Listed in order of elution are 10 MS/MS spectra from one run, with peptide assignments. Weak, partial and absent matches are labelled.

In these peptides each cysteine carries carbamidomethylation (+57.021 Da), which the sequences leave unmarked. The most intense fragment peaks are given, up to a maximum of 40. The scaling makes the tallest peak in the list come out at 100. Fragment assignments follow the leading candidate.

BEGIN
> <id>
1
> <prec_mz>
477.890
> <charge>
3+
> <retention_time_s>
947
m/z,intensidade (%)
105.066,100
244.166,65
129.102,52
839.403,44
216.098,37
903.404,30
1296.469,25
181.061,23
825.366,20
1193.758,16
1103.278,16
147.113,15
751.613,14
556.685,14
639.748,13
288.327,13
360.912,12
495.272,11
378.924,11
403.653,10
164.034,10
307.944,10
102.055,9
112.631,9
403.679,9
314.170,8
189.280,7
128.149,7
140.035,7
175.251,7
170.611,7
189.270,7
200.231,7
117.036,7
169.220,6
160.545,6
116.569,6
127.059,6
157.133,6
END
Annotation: y1+ 147.11; y2+ 244.17; y4+ 495.27; y8+ 903.40; b2+ 216.10; y1-H2O+ 129.10; y8-CH4SO+ 839.40; internal EAI 314.17; imm E 102.06
Candidate: SQEAISSSM[+15.9949]HNPK, 90%
Protein's organism: Schistosoma mansoni

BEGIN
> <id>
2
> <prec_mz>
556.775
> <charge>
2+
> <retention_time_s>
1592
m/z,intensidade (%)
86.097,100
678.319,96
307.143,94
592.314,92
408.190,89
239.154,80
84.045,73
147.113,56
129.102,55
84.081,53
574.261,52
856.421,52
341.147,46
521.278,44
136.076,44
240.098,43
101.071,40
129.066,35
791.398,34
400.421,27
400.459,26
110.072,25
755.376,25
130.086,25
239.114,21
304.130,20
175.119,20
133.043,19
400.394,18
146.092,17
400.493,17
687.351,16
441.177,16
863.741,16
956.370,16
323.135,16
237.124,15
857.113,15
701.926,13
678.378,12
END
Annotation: y1+ 147.11; y2+ 307.14; y3+ 408.19; y4+ 521.28; y5+ 592.31; y6+ 755.38; y7+ 856.42; y1-H2O+ 129.10; y1-NH3+ 130.09; b2-H2O+ 239.11; b2-NH3+ 240.10; b3-NH3+ 341.15; b5-H2O+ 574.26; b6-H2O+ 687.35; a1+ 101.07; imm Q-NH3 84.05; imm K-NH3 84.08; imm L/I 86.10; imm C(cam) 133.04; imm Y 136.08
Candidate: QQTYAITCK, 99%

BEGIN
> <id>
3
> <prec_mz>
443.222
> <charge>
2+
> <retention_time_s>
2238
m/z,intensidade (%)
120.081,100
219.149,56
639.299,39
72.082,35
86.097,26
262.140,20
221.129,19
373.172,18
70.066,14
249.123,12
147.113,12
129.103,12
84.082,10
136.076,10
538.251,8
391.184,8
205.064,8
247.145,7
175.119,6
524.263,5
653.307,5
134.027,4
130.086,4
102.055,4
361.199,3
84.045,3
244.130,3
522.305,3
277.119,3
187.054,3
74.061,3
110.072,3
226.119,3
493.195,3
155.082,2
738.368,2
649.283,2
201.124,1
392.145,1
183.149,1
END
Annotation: y1+ 147.11; y2+ 262.14; y3+ 391.18; y4+ 538.25; y5+ 639.30; y6+ 738.37; b2+ 247.15; y1-H2O+ 129.10; y1-NH3+ 130.09; y2-H2O+ 244.13; y3-H2O+ 373.17; a2+ 219.15; internal VT 201.12; internal TF-CO 221.13; internal TF 249.12; internal FE 277.12; internal FED 392.15; internal TFED 493.20; imm V 72.08; imm T 74.06; imm E-H2O 84.05; imm K-NH3 84.08; imm E 102.06; imm F 120.08
Candidate: FVTFEDK, 99%
Protein's organism: Schistosoma mansoni

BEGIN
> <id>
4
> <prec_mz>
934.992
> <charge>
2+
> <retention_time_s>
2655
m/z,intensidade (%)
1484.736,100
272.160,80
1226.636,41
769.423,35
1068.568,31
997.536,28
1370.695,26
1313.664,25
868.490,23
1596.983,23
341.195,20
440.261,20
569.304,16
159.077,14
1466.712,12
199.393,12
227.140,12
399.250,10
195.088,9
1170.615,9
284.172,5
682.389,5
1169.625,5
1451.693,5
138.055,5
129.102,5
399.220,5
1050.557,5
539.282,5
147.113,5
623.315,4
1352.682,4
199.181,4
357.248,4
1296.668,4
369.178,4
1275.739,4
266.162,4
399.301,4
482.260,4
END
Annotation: y1+ 147.11; y2+ 284.17; y3+ 341.20; y4+ 440.26; y5+ 569.30; y6+ 682.39; y7+ 769.42; y8+ 868.49; y9+ 997.54; y10+ 1068.57; y11+ 1169.63; y12+ 1226.64; y13+ 1313.66; y14+ 1370.70; y15+ 1484.74; b2+ 159.08; b3+ 272.16; y1-H2O+ 129.10; y2-H2O+ 266.16; y10-H2O+ 1050.56; y14-H2O+ 1352.68; y15-H2O+ 1466.71; b5-NH3+ 482.26; b6-NH3+ 539.28; internal GH 195.09
Candidate: TGLINGSGTAEVSLEVGHK, 99%
Protein's organism: Schistosoma mansoni

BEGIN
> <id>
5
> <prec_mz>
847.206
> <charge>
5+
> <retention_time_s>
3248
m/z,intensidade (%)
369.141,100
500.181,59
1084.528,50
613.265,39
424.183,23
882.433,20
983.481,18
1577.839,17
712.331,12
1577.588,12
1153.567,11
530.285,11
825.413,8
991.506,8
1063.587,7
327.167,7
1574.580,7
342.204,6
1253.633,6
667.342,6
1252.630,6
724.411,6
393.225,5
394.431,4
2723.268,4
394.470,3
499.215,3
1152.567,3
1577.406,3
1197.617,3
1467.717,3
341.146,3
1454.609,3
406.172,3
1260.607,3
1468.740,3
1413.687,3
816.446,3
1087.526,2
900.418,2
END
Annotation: y3+ 393.23; y4+ 530.29; y5+ 667.34; y8+ 882.43; y9+ 983.48; y10+ 1084.53; y11+ 1197.62; b3+ 369.14; b4+ 500.18; b5+ 613.27; b6+ 712.33; b7+ 825.41; a3+ 341.15; internal PQT 327.17; internal PQTGD 499.22
Candidate: [-17.0265]-QQEMLVLNPQTGDVLSDQYSSHHQTNTITTGGTHHFAR, 90%

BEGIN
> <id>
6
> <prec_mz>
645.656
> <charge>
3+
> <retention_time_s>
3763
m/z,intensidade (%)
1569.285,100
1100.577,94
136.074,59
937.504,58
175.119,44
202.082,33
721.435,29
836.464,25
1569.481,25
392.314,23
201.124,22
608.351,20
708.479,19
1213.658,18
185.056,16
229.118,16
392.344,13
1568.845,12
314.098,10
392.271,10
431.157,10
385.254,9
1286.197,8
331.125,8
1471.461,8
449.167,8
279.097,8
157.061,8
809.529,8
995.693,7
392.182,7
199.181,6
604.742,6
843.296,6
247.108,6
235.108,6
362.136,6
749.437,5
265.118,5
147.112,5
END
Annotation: y1+ 175.12; y5+ 608.35; y6+ 721.44; y7+ 836.46; y8+ 937.50; y9+ 1100.58; y10+ 1213.66; b2+ 202.08; b3+ 331.13; b2-NH3+ 185.06; b3-NH3+ 314.10; internal DL-CO 201.12; internal DL 229.12; internal YT-H2O 247.11; internal YT 265.12; internal YD 279.10; internal YDL 392.18; imm Y 136.07
Candidate: SNEYDLIYTDITGFKR, 99%
Protein's organism: Schistosoma mansoni

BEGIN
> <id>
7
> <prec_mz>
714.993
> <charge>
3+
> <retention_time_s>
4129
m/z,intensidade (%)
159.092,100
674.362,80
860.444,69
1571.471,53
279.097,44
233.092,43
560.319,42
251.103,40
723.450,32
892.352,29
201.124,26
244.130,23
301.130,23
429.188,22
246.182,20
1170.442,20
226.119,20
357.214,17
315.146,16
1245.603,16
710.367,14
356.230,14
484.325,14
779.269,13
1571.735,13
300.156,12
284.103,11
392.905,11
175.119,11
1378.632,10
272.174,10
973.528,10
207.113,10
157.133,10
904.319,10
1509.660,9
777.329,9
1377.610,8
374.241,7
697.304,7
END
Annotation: y2+ 246.18; y3+ 374.24; y4+ 560.32; y5+ 674.36; y6+ 860.44; y7+ 973.53; y10+ 1377.61; b2+ 279.10; b9+ 1170.44; y3-H2O+ 356.23; y3-NH3+ 357.21; a2+ 251.10; internal DK 244.13; internal WN 301.13; internal WQ 315.15; internal NWQ 429.19; imm W 159.09
Candidate: YDIDKMCEDLWNWQVK, 99%
Protein's organism: Schistosoma mansoni

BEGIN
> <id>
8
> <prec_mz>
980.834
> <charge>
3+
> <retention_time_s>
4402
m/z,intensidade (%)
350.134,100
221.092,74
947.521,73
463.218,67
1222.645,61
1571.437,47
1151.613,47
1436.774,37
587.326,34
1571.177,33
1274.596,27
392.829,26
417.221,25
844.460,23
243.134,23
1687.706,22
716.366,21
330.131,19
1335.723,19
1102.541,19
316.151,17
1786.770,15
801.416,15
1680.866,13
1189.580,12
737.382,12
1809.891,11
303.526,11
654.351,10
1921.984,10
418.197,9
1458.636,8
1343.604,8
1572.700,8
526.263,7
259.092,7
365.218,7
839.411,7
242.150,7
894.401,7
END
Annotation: y3+ 365.22; y6+ 737.38; y8+ 947.52; y10+ 1151.61; y11+ 1222.65; y12+ 1335.72; y13+ 1436.77; y17+ 1921.98; b2+ 221.09; b3+ 350.13; b4+ 463.22; y7-NH3++ 417.22; internal IQ 242.15; internal EL 243.13; internal SEV 316.15
Candidate: GYELIQSEVLENETLAGFPIKEDAFK, 90%
Protein's organism: Schistosoma mansoni

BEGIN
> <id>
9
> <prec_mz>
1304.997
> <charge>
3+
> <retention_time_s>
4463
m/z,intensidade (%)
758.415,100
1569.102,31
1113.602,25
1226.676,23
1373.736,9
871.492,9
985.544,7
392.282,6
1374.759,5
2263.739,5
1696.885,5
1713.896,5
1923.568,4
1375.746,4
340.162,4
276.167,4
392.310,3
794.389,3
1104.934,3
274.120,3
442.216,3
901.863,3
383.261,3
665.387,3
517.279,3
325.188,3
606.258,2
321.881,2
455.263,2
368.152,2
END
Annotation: y2+ 276.17; y7+ 758.42; y8+ 871.49; y9+ 985.54; y10+ 1113.60; y11+ 1226.68; internal PLN 325.19; internal PNQ 340.16; internal QFIQ 517.28
Candidate: GLPLNSLNWYHNGMIVYNNPNQFIQNIPNTGITR, 60%; alternatively another sequence or form, 40%

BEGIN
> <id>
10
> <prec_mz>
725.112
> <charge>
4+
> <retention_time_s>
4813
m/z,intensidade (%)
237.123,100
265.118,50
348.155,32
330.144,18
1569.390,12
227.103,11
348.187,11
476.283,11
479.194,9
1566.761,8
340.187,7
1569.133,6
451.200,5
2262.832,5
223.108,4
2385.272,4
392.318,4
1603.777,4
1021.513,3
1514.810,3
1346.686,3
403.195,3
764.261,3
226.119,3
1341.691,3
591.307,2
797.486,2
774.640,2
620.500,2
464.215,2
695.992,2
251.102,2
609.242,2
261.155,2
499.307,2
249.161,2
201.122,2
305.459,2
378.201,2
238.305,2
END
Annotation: y2+ 261.16; y3+ 348.19; y4+ 476.28; y5+ 591.31; y10+ 1346.69; y12+ 1603.78; y16++ 1021.51; b2+ 265.12; b3+ 378.20; a2+ 237.12; internal SY-CO 223.11; internal PE 227.10; internal SY 251.10; internal PSY-H2O 330.14; internal PEI 340.19; internal PSY 348.16; internal PSYM 479.19
Candidate: TYLPSYMPEIVEQWRNWLDKSNK, 90%
Protein's organism: Schistosoma mansoni

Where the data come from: The sample was obtained from Schistosoma mansoni. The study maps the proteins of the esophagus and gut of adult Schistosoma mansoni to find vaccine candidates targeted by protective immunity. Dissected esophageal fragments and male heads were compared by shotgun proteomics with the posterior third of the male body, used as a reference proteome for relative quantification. Recorded for this sample: material: esophageal fragment; time: adult, 45 days after mouse infection. Protein cleavage by trypsin.